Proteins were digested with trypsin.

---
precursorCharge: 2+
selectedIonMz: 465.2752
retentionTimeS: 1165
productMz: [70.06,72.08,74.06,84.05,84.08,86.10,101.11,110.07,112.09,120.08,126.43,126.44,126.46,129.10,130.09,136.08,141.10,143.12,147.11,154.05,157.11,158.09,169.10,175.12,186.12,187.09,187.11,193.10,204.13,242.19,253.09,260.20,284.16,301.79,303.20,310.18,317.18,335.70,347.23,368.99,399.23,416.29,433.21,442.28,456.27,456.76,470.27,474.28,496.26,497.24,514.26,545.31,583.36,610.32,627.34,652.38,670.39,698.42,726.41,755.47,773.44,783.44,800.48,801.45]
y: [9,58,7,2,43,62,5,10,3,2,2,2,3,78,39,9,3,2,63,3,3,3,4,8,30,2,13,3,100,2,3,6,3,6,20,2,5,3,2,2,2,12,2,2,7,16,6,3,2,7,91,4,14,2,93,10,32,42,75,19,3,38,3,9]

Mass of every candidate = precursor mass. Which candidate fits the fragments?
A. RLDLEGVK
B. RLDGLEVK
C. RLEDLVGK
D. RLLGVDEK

RLEDLVGK (C).

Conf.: 0.99
Peaks accounted for: 204.13 = y(2); 627.34 = b(5); 514.26 = b(4); 129.10 = y(1)-H2O; 726.41 = b(6); 147.11 = y(1); 86.10 = imm. L/I; 72.08 = imm. V; 84.08 = imm. K-NH3; 698.42 = a(6); 130.09 = y(1)-NH3; 783.44 = b(7); 186.12 = y(2)-H2O; 303.20 = y(3); 456.76 = prec-NH3^2; 187.11 = y(2)-NH3; 416.29 = y(4); 456.27 = prec-H2O^2; 497.24 = b(4)-NH3; 101.11 = imm. K; 112.09 = imm. R-NH3; 773.44 = y(7); 399.23 = b(3); 84.05 = imm. E-H2O; 610.32 = b(5)-NH3